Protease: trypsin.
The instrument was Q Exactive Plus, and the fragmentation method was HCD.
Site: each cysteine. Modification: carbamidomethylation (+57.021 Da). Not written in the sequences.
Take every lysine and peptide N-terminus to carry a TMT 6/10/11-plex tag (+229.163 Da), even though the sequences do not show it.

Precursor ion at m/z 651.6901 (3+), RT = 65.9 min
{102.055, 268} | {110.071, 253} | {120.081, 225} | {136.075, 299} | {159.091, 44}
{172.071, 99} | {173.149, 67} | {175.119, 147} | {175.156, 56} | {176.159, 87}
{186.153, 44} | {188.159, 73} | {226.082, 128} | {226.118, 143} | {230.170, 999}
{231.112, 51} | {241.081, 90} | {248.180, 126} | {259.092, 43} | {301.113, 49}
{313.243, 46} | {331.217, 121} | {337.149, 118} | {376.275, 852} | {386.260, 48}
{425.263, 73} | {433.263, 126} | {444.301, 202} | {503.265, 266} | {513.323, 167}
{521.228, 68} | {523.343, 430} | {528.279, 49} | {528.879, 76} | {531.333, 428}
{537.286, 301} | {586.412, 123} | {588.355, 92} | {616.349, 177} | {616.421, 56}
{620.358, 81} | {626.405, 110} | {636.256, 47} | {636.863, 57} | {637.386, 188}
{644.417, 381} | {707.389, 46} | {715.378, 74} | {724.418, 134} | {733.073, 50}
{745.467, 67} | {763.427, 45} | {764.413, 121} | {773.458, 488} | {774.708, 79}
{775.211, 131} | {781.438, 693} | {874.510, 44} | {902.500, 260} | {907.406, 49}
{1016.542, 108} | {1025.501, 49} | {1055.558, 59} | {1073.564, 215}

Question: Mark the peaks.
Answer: 376.275 -> y_1, 523.343 -> y_2, 637.386 -> y_3, 724.418 -> y_4, 781.438 -> y_5, 331.217 -> b_1, 444.301 -> b_2, 531.333 -> b_3, 644.417 -> b_4, 773.458 -> b_5, 902.500 -> b_6, 1016.542 -> b_7, 1073.564 -> b_8, 620.358 -> y_3-NH3, 707.389 -> y_4-NH3, 763.427 -> y_5-H2O, 764.413 -> y_5-NH3, 513.323 -> b_3-H2O, 626.405 -> b_4-H2O, 1055.558 -> b_8-H2O, 616.421 -> a_4, 745.467 -> a_5, 874.510 -> a_6, 172.071 -> internal-NG, 241.081 -> internal-EE-H2O, 259.092 -> internal-EE, 301.113 -> internal-ENG, 102.055 -> imm E, 120.081 -> imm F, 230.170 -> tag ion

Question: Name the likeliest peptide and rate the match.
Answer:
  TLSLEENGVGSNFK, near certain

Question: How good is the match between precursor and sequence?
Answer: Error -6.9 ppm vs. calculated m/z 651.6946.

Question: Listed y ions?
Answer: y1, y2, y3, y4 and y5.

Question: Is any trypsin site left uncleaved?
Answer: Zero missed sites.